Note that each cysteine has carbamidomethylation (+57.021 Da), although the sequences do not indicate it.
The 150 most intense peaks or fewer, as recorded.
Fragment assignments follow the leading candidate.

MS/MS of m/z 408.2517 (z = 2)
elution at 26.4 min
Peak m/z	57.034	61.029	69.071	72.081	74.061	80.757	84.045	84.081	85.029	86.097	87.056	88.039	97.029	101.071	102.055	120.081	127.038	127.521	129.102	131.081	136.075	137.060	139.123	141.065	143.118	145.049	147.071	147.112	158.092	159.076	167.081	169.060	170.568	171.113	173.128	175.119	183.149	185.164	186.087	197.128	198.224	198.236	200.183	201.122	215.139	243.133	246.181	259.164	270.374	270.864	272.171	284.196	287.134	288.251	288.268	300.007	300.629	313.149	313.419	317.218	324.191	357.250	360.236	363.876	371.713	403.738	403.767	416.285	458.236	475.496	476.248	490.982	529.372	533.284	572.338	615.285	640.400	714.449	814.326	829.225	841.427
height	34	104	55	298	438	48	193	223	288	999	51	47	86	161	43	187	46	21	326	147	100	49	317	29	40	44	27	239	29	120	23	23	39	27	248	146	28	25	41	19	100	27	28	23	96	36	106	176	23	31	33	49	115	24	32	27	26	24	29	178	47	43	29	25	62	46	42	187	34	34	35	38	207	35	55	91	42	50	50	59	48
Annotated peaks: 147.112 -> y1 +K, 246.181 -> y2 +V, 317.218 -> y3 +A, 416.285 -> y4 +V, 529.372 -> y5 +I, 714.449 -> y7 +GQ, 159.076 -> b2 +TG, 287.134 -> b3 +Q, 129.102 -> y1-H2O, 640.400 -> y6-NH3, 141.065 -> b2-H2O, 74.061 -> a1, 131.081 -> a2, 143.118 -> internal-VA-CO, 158.092 -> internal-GQ-CO, 171.113 -> internal-VA, 186.087 -> internal-GQ, 284.196 -> internal-IVA, 72.081 -> imm V, 84.045 -> imm Q-NH3, 84.081 -> imm K-NH3, 86.097 -> imm L/I, 101.071 -> imm Q
Call: TGQIVAVK
Match probability: 99%
Also possible: none found
PTMs: none
Calculated monoisotopic mass: 814.4913 Da
Precursor mass error: -2.9 ppm
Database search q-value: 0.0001
Protein match: non-specific serine/threonine protein kinase (G4VIN1)
Position in protein: 212-219
Taxon: Schistosoma mansoni
Order not fixed by the main ion series: none

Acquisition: Derived from Schistosoma mansoni. Experimental condition: material: esophageal fragment of adult worm; time: adult, 45 days after mouse infection. Proteolysis was carried out with trypsin. MS instrument: Q Exactive HF.